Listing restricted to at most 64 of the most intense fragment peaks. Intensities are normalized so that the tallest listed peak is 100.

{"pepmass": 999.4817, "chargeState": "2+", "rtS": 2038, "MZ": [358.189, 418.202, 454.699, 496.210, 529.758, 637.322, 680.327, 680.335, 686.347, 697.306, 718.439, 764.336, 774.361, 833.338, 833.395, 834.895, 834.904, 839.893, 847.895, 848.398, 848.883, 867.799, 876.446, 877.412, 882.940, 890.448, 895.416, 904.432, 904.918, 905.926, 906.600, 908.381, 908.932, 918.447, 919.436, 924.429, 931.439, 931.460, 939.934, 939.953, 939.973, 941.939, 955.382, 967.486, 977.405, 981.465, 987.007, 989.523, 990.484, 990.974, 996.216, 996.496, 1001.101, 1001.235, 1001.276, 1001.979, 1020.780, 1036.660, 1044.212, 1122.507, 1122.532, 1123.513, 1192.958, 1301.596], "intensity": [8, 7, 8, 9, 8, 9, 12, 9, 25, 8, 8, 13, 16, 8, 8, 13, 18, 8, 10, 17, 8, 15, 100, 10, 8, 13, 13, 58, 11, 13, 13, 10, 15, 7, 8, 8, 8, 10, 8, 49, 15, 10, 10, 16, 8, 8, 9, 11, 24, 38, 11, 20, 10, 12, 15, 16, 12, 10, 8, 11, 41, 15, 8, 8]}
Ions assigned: y7 680.327, y9 876.446, y10 989.523, b3 358.189, b7 764.336, b9 908.381, b11 1122.532, b16++ 774.361, b17++ 847.895, b18++ 904.432, b19++ 939.953, b10-H2O++ 496.210, b19-NH3++ 931.439, parent-CH4SO++ 967.486, parent-H2O++ 990.484, parent-NH3++ 990.974, b17++ iso1 848.398
Best match: NRSGM[Oxidation]TTGSTLPVDGGFLAT
Match confidence: confident
Modified residues: oxidation on M5
Intensity explained: 46%
Bonds covered: 10 of 19
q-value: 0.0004
From protein: L-xylulose reductase (Dcxr, Q91X52)
Protein positions: 225-244
Measured neutral mass: 1996.949 Da
Stretches of unproven order: N1-S3, G4-T7, G8-S9, P12-V13, D14-G16

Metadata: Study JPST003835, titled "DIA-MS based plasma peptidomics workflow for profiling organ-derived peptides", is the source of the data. Origin (species): Mus musculus. Sample conditions: material: liver; extract: endogenous peptide extract. Enzyme: none (no digestion step). Which instrument? timsTOF HT.